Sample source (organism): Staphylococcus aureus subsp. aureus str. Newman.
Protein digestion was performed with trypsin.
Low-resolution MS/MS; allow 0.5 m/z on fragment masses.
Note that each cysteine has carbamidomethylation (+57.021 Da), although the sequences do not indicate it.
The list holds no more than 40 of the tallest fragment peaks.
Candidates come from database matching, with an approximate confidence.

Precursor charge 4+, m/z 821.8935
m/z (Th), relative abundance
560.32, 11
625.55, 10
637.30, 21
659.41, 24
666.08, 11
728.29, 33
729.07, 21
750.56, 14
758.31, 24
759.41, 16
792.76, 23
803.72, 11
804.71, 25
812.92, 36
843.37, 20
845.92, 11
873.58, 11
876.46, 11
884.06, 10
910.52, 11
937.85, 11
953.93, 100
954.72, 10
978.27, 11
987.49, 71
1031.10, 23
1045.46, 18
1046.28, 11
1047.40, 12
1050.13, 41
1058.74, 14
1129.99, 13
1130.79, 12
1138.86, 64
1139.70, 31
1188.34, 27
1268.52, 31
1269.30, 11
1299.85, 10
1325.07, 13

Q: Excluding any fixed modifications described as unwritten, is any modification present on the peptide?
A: No, none to report.

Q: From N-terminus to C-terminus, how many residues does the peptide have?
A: The peptide has 30 residues.

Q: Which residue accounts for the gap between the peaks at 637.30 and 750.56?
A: The gap comes to 113.26. The residue that fits is leucine or isoleucine (L/I), residue mass 113.08.

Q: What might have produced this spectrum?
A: HGMTPIICVGETDEERESGKANDVVGEQVK, probability 0.99

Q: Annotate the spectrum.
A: 953.93 y26^3, 987.49 y9, 1138.86 y21^2, 1050.13 b19^2 or y29^3, 1268.52 y23^2, 1188.34 y22^2, 758.31 y7, 659.41 y6, 1031.10 y28^3, 792.76 y22^3, 637.30 b6, 843.37 b23^3, 1045.46 y19^2, 750.56 b7, 1058.74 y10, 1325.07 y24^2, 666.08 y13^2, 560.32 y5, 978.27 b17^2, 910.52 b8, 845.92 y23^3, 873.58 y8, 937.85 y17^2, 625.55 y17^3

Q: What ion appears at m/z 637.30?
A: That peak, m/z 637.30, is b6: the first 6 residues (HGMTPI), charge 1+.

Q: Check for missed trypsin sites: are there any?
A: The number of missed sites is 2: after R16 and K20.